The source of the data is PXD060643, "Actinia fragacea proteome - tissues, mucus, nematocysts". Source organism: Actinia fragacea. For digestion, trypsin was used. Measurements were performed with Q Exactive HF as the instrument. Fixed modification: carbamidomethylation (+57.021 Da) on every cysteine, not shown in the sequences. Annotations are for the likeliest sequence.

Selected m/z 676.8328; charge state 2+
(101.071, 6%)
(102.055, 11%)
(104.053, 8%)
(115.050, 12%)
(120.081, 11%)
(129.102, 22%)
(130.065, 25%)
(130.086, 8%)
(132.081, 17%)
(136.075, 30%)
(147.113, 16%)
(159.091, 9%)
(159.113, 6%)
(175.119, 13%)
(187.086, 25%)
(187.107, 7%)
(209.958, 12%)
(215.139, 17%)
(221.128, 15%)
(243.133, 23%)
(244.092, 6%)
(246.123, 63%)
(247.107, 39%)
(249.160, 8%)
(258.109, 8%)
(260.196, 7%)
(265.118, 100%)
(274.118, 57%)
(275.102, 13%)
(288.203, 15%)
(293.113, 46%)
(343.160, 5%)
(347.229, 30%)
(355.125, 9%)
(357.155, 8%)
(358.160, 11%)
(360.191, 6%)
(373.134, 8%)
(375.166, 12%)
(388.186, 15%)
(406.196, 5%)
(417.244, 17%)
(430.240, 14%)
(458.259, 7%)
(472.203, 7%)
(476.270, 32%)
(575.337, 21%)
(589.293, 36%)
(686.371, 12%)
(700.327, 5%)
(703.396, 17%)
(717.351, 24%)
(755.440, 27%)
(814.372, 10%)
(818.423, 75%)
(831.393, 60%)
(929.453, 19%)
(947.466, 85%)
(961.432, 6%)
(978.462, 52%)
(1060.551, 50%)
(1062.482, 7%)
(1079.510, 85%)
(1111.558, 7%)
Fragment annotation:
265.118	a2
947.466	y8
818.423	y7
1060.551	y9
293.113	b2
476.270	y4
136.075	immonium Y
347.229	y3
243.133	int. LE
129.102	y1-H2O
575.337	y5
929.453	y8-H2O
703.396	y6
215.139	int. LE-CO
147.113	y1
388.186	b3-H2O
275.102	b2-H2O
686.371	y6-NH3
358.160	int. LED
102.055	a1
355.125	int. EDQ-H2O
130.086	y1-NH3
373.134	int. EDQ
260.196	y2
458.259	y4-H2O
472.203	int. EDQV
244.092	int. DQ
101.071	immonium Q
343.160	int. DQV
406.196	b3
Top candidate: EYLEDQVESLK, firm
PTMs: none
Mass error: +0.2 ppm
Cleavages seen: 9 of 10
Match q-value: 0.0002
Residues whose order the peaks leave open: E1-Y2